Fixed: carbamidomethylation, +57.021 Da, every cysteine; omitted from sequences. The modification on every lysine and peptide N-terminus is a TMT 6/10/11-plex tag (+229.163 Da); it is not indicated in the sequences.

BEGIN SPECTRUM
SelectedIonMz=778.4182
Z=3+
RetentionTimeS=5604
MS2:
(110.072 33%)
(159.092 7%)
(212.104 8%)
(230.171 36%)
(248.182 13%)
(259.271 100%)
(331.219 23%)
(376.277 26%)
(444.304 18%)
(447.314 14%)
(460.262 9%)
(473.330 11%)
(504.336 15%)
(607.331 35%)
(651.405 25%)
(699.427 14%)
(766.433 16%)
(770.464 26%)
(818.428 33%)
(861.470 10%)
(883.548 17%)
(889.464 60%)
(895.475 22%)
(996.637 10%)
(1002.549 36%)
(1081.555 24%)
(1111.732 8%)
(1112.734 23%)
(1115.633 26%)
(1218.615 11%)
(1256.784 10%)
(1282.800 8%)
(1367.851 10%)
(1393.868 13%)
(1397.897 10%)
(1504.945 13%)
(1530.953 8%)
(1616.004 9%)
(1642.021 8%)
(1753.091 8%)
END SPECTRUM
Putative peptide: ETFPNALLHWEDFGAK
Confidence: 95%
Alternatives: nothing close
Share of listed intensity explained: 58%
Bond coverage: 13 of 15
Source protein: NAD-dependent malic enzyme 3 (malS, O34389)
Protein positions: 239-254
Observed mass: 2332.233 Da
Order taken from the database: E1-T2, P4-N5
Assigned peaks: b6 (889.464), b7 (1002.549), whole tag (230.171), b3 (607.331), b5 (818.428), immonium H (110.072), y1 (376.277), b8 (1115.633), y4 (651.405), y7 (1081.555), a1 (331.219), y6 (895.475), y5 (766.433), y3 (504.336), y2 (447.314), y8 (1218.615), a6 (861.470), b2 (460.262), int PN (212.104), immonium W (159.092)

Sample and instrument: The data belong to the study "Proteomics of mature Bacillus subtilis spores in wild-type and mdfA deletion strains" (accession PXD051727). Source organism: Bacillus subtilis PY79. The protease used was trypsin. Tandem mass spectra were obtained on Orbitrap Fusion.